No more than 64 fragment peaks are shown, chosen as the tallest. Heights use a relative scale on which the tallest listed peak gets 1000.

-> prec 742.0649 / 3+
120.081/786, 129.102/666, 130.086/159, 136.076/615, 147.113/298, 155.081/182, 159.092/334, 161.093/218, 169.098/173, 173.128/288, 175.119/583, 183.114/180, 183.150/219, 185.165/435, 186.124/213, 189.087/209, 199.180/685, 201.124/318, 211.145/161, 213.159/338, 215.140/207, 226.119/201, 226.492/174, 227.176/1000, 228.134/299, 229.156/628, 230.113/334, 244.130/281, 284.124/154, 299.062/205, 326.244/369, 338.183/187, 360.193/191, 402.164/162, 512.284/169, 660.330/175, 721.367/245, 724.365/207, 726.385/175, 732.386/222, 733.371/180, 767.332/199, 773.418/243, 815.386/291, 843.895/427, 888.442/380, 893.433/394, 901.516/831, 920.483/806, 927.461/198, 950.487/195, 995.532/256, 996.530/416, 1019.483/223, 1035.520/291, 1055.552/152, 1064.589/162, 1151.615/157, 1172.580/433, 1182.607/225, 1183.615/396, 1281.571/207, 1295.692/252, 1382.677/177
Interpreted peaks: 175.119 is y_1; 338.183 is y_2; 920.483 is y_8; 1035.520 is y_9; 1172.580 is y_10; 815.386 is y_14²⁺; 843.895 is y_15²⁺; 893.433 is y_16²⁺; 227.176 is b_2; 326.244 is b_3; 199.180 is a_2; 226.119 is int. ATA-H2O; 244.130 is int. ATA; 284.124 is int. DPA; 136.076 is immonium Y
Proposed sequence: LLVIVGPC[Carbamidomethyl]SIHDPATAIEYR 65%; alternatively LLVIVGPC[Carbamidomethyl]SIHDPATALEYR 30%
The sequence fits with Ile and with Leu.
Measured neutral mass: 2223.173 Da

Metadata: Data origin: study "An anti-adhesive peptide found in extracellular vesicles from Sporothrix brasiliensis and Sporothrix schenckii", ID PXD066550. The sample analysed here came from Sporothrix sp. For digestion, trypsin was used. Fragmentation was carried out by HCD, with Orbitrap Exploris 480 as the instrument.